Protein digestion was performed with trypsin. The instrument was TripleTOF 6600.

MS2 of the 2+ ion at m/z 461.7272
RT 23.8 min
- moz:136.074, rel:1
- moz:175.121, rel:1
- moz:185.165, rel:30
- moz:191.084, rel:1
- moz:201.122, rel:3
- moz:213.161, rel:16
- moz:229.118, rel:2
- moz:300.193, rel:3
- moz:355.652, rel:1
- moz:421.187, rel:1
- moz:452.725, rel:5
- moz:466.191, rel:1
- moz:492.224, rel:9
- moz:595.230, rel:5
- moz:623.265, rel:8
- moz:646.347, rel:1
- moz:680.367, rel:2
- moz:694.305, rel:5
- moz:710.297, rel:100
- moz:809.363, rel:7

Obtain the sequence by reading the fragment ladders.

The precursor ion (m/z 461.7272, charge 2+) has a neutral mass of 921.440 Da.

With water plus a proton (19.018) as the starting point, the y ladder from the C-terminus reads:
y1 175.121: +156.103 = R
y3 421.187: +246.066 = maybe D + M; order not shown
y4 492.224: +71.037 = A
y5 623.265: +131.041 = M
y6 710.297: +87.032 = S
y7 809.363: +99.066 = V
Interval from the last y ion to the full peptide (MH+): 113.08 = L/I

b ions, from the N-terminus, starting at a proton (1.007):
b2 213.161: +212.154 = maybe L/I + V; order not shown
b3 300.193: +87.032 = S

Combined: LVSMA[246.066 Da]R. These steps give only the mass of each gap. L is written for L/I.

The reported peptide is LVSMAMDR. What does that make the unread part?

The gap of 246.066 is MD, calculated 246.067.
The whole peptide comes to 921.441 Da, against 921.440 measured.

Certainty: confident, 99%
Ion assignments: 175.121: y1 | 185.165: a2 | 213.161: b2 | 300.193: b3 | 355.652: y6++ | 421.187: y3 | 452.725: p-H2O++ | 492.224: y4 | 623.265: y5 | 710.297: y6 | 809.363: y7